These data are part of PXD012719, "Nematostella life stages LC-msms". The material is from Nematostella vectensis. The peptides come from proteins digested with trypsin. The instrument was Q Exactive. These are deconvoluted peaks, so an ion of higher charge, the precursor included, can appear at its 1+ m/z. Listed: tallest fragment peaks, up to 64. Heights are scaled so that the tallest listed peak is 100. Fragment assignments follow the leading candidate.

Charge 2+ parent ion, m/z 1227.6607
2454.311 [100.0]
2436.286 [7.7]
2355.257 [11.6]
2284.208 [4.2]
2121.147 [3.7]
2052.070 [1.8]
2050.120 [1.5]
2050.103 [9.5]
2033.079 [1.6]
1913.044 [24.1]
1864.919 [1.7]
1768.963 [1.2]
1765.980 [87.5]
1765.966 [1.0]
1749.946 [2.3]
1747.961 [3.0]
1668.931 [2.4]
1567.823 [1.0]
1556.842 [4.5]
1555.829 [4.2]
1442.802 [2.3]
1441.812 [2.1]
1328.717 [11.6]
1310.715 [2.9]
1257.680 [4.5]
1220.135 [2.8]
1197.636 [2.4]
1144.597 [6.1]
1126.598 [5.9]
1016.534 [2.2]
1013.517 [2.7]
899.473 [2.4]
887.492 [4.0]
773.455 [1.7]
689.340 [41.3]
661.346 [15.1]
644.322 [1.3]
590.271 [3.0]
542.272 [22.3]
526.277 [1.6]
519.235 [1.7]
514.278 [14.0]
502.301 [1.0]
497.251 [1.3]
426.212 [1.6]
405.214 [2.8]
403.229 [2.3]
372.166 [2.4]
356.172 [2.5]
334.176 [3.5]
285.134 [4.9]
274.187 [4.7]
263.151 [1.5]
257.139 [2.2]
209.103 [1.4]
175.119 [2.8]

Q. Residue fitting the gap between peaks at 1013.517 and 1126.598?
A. The observed gap, 113.081, agrees with the residue mass of leucine or isoleucine (L/I), 113.084.

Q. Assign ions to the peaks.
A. 175.12 [y1], 274.19 [y2], 403.23 [y3], 502.30 [y4], 773.46 [y7], 887.49 [y8], 1016.53 [y9], 1144.60 [y10], 1257.68 [y11], 1328.72 [y12], 1441.81 [y13], 1555.83 [y14], 1668.93 [y15], 1765.98 [y16], 1913.04 [y17], 2050.10 [y18], 2121.15 [y19], 2284.21 [y20], 334.18 [b3], 405.21 [b4], 542.27 [b5], 689.34 [b6], 899.47 [b8], 1013.52 [b9], 1126.60 [b10], 1197.64 [b11], 1310.72 [b12], 1567.82 [b14], 2052.07 [b19], 1747.96 [y16-H2O], 2033.08 [y18-NH3], 514.28 [a5], 661.35 [a6], 2454.31 [p], 209.10 [internal-AH], 257.14 [internal-HF-CO], 285.13 [internal-HF], 356.17 [internal-AHF], 372.17 [internal-YAH], 519.24 [internal-YAHF], 1556.84 [y14 isotope]

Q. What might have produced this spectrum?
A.
1. AVYAHFPINIAIQENGTLVEVR	very strong, 99%

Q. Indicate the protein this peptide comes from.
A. Large ribosomal subunit protein uL6 (NEMVEDRAFT_v1g242566, A7S3C2), residues 92 to 113.

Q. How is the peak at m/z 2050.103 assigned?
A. At m/z 2050.103: y18, corresponding to the last 18 residues (HFPINIAIQENGTLVEVR), charge 1+.

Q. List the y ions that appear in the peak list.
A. y1, y2, y3, y4, y7, y8, y9, y10, y11, y12, y13, y14, y15, y16, y17, y18, y19 and y20.